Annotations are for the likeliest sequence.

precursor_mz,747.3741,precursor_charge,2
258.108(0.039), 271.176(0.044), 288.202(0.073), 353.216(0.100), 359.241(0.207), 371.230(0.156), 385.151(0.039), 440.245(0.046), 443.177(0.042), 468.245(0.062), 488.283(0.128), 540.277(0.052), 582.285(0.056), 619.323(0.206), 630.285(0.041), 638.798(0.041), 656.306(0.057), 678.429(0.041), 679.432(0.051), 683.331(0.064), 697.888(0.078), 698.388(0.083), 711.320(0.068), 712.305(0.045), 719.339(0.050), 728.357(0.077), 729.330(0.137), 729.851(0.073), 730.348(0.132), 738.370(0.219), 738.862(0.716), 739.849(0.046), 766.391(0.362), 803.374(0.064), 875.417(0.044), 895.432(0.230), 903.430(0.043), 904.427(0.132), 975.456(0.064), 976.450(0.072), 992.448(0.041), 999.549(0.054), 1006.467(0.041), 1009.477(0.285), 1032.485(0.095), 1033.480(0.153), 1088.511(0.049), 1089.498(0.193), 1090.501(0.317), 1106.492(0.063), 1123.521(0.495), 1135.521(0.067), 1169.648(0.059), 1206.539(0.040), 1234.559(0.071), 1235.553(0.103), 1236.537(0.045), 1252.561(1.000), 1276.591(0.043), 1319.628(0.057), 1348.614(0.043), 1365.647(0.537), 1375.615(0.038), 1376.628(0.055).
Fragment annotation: {"288.202": "y(2) +LR", "359.241": "y(3) +A", "488.283": "y(4) +E", "619.323": "y(5) +M", "766.391": "y(6) +F", "895.432": "y(7) +E", "1009.477": "y(8) +N", "1123.521": "y(9) +N", "1252.561": "y(10) +E", "1365.647": "y(11) +L", "683.331": "y(11)(2+)", "371.230": "b(3) +KLE", "728.357": "b(6) +NNE", "1006.467": "b(8) +FM", "1206.539": "b(10) +EA", "1319.628": "b(11) +L", "271.176": "y(2)-17", "992.448": "y(8)-17", "1106.492": "y(9)-17", "1234.559": "y(10)-18", "1348.614": "y(11)-17", "353.216": "b(3)-18", "468.245": "b(4)-17", "582.285": "b(5)-17", "738.370": "precursor-18(2+)", "738.862": "precursor-17(2+)", "1235.553": "y(10)-18 M+1"}
ID: KLENNEFMEALR 99%
Precursor mass error: -0.5 ppm
Share of listed intensity explained: 67%
Bond coverage: 11 of 11
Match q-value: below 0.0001
Source protein: PrkA protein (prkA, Q1D060)
Residues: 350-361
Taxon: Myxococcus xanthus
Precursor neutral mass: 1492.734 Da

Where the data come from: Species of origin: Myxococcus xanthus DK 1622. Experimental condition: strain: DK1622 background; material: cells. Digested with trypsin. The instrument was Orbitrap Exploris 480, and the fragmentation method was HCD.